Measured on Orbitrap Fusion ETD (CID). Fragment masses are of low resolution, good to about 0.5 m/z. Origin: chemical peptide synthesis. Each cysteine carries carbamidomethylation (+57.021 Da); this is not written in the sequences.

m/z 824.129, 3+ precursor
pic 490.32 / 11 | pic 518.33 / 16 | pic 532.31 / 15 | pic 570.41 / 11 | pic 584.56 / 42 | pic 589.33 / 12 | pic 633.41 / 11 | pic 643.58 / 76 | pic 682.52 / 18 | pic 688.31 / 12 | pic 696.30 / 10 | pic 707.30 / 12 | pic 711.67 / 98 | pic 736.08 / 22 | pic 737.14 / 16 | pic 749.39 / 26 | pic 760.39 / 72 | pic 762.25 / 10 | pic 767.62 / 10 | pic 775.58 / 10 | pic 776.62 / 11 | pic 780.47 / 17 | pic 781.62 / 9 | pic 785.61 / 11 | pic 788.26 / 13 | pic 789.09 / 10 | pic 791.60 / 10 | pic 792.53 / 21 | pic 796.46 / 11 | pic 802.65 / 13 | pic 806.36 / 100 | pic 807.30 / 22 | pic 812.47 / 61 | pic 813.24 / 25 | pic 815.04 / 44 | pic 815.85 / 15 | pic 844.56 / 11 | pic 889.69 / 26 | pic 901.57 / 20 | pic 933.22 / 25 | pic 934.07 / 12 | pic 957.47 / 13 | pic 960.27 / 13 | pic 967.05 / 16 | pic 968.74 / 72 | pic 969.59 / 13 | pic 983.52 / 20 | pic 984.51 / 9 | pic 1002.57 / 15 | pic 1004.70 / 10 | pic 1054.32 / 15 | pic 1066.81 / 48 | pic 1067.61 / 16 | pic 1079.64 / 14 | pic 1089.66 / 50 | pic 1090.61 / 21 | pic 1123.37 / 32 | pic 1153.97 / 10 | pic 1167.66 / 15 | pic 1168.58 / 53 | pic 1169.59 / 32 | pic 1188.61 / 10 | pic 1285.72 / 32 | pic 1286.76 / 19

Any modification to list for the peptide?
No, nothing to report.

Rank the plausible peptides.
QPIPVASHAVGQPVSTGGQTLVAKK, 0.99

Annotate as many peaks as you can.
y22^3+ at 711.67, y13^2+ at 643.58, y20^2+ at 968.74, y11 at 1089.66, y22^2+ at 1066.81, b12-H2O^2+ at 584.56, y23^2+ at 1123.37, y13 at 1285.72, y23^3+ at 749.39, y18^2+ at 889.69, y19^2+ at 933.22, y15^2+ at 736.08, y11 isotope at 1090.61, b10-NH3 at 983.52, y9 or b9 at 901.57, y13 isotope at 1286.76, y10 at 1002.57, b6-NH3 at 589.33, y14^2+ at 707.30, b16^2+ or y16^2+ at 785.61, y8 at 844.56, b16-H2O^2+ or y16-H2O^2+ at 776.62, y12 at 1188.61, b10-NH3 isotope at 984.51

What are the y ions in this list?
y8, y10, y11, y12, y13, y14, y15, y18, y19, y20, y22 and y23.

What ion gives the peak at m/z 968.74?
mz=968.74; ion=y20^2+; description=the last 20 residues (ASHAVGQPVSTGGQTLVAKK), charge 2+